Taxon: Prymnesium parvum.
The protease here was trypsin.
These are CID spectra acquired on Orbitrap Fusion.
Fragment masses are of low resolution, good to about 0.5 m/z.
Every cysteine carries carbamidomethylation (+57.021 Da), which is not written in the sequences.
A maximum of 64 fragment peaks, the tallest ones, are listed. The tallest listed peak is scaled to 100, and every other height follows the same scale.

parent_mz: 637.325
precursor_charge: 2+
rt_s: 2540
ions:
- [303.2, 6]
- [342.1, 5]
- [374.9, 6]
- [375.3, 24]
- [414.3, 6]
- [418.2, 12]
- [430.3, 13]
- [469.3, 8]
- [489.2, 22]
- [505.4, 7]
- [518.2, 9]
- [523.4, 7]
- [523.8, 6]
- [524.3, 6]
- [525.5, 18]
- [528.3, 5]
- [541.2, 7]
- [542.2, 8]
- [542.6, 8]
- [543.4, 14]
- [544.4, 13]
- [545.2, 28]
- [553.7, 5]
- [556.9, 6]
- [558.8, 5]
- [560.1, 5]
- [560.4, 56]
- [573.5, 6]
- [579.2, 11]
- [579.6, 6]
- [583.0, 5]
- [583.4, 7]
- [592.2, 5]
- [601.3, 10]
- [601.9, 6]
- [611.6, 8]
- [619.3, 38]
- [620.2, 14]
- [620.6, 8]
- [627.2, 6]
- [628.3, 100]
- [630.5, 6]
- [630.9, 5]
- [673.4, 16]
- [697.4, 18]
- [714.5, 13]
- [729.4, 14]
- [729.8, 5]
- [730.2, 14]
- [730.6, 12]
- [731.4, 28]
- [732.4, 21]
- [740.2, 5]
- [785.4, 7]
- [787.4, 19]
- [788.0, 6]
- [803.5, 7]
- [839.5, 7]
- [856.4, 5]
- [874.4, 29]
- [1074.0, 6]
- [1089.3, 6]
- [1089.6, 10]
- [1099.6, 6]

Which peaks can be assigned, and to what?
303.2 = y3+, 418.2 = y4+, 469.3 = b5-H2O+, 489.2 = y5+, 542.2 = y6-H2O+, 545.2 = y11++, 560.4 = y6+, 583.4 = b6-H2O+, 601.3 = b6+, 601.9 = y12++, 628.3 = precursor-H2O++, 673.4 = y7+, 697.4 = b7-NH3+, 714.5 = b7+, 785.4 = b8+, 787.4 = y8+, 839.5 = b9-NH3+, 874.4 = y9+, 1089.6 = y11+, 1099.6 = b12+

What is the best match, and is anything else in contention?
  AINTSNIAADGAR (very high)

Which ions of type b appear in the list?
b6, b7, b8 and b12.

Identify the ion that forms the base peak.
At m/z 628.3 the ion is precursor-H2O++, which denotes the whole peptide after loss of water.